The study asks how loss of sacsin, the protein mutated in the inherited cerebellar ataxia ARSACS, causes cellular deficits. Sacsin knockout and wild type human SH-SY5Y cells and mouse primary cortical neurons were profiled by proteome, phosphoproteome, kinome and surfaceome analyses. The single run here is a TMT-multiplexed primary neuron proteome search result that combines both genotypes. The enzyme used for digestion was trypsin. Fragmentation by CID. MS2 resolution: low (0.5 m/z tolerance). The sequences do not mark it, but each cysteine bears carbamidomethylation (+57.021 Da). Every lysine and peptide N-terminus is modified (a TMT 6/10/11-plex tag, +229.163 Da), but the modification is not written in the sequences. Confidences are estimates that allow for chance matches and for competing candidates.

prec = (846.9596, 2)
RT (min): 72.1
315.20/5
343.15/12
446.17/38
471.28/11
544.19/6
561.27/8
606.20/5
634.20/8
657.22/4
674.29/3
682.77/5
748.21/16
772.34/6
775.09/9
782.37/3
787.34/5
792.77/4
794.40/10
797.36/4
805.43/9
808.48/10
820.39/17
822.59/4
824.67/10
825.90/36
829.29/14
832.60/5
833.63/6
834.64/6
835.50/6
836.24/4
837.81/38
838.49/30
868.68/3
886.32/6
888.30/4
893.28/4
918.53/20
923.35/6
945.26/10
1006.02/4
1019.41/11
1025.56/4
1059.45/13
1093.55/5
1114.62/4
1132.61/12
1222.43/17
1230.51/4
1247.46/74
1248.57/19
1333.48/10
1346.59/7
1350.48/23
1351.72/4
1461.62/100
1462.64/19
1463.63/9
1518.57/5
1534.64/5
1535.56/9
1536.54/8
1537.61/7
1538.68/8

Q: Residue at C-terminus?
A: Arginine (R)

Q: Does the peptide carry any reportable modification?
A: None.

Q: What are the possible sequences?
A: IQYNGLTLDVDGR
Chance of being right: 0.99

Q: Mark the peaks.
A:
  1461.62 b11
  1247.46 b9
  446.17 y4
  837.81 precursor-18^2
  1350.48 y12
  918.53 b6
  1248.57 b9+i
  1462.64 b11+i
  1222.43 y11
  748.21 b4
  1059.45 y10
  1132.61 b8
  343.15 b1
  1019.41 b7
  471.28 b2
  945.26 y9
  1333.48 y12-17
  805.43 b5
  775.09 y7
  634.20 b3
  561.27 y5
  1346.59 b10
  544.19 y5-17
  787.34 b5-18
  315.20 a1
  1518.57 b12
  606.20 a3
  888.30 y8
  1114.62 b8-18
  1230.51 b9-17
  657.22 y6-17
  674.29 y6

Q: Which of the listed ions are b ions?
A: b1, b2, b3, b4, b5, b6, b7, b8, b9, b10, b11 and b12.

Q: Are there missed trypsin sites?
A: Zero missed sites.